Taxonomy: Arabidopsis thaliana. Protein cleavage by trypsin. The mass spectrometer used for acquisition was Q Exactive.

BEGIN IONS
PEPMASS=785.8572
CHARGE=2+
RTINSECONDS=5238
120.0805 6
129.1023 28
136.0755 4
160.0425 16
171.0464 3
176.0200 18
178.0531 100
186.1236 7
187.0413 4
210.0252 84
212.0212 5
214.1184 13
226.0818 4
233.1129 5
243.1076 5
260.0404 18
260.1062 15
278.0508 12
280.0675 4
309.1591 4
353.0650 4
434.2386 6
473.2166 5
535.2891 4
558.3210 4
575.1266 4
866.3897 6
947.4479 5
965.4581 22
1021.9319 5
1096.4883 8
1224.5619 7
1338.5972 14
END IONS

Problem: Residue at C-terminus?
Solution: D, aspartate.

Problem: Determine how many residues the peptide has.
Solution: Peptide length = 14 residues.

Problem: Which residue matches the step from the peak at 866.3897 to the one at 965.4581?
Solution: The match is valine (V): gap 99.0684, residue mass 99.0684.

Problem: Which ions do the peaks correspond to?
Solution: 233.11 [y2], 434.24 [b4], 535.29 [b5], 866.39 [b8], 965.46 [b9], 1096.49 [b10], 1224.56 [b11], 1338.60 [b12], 947.45 [b9-H2O], 120.08 [immonium F]

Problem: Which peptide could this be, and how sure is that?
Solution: GTKFTSEDVMQNVD
Match confidence: 99%
Other candidates: nothing close

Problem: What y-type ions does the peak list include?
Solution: y2.

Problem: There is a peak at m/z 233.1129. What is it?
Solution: For m/z 233.1129, the assignment is y2: the last 2 residues (VD), charge 1+.

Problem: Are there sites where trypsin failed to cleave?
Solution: 1; cleavage was missed after K3.

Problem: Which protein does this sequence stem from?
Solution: Large ribosomal subunit protein uL24z (RPL26A, P51414), residues 133 to 146.